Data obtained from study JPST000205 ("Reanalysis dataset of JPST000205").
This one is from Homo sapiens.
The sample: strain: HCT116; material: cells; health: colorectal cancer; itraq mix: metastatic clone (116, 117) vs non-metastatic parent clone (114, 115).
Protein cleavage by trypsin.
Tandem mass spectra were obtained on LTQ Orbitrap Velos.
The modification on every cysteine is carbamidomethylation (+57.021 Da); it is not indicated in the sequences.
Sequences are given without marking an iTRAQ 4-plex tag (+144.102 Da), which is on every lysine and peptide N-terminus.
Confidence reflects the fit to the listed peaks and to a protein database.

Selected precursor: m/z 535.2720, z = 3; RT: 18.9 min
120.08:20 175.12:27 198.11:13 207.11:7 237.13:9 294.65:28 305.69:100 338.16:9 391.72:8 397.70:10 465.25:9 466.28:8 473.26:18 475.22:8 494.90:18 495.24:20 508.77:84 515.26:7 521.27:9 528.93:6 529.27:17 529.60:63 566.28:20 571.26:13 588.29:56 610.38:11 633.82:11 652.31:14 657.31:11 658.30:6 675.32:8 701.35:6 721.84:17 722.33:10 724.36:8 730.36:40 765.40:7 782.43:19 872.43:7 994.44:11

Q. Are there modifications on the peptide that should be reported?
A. No, there is none to report.

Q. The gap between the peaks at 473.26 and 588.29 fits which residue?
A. With a residue mass of 115.03, aspartate (D) matches the gap of 115.03.

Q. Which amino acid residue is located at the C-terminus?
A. Arginine, symbol R.

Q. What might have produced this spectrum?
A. RGDDSFGDKYR
Reliability: near certain, 99%

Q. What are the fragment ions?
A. 120.08 imm F; 175.12 y1; 237.13 b3++; 294.65 b4++; 305.69 y3++; 338.16 b5++; 391.72 y5++; 465.25 y6++; 473.26 b3; 508.77 y7++; 529.27 p-H2O+++; 529.60 p-NH3+++; 566.28 y8++; 571.26 b4-NH3; 588.29 b4; 610.38 y3; 633.82 b9++; 652.31 y10++; 657.31 b5-H2O; 675.32 b5; 765.40 y5-NH3; 782.43 y5; 994.44 b8

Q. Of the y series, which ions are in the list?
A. y1, y3, y5, y6, y7, y8 and y10.

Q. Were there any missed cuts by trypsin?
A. 2 skipped, after R1 and K9.

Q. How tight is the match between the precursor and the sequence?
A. The calculated m/z equals 535.2737; accordingly, the error equals -3.3 ppm.

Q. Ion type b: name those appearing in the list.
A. b3, b4, b5, b8 and b9.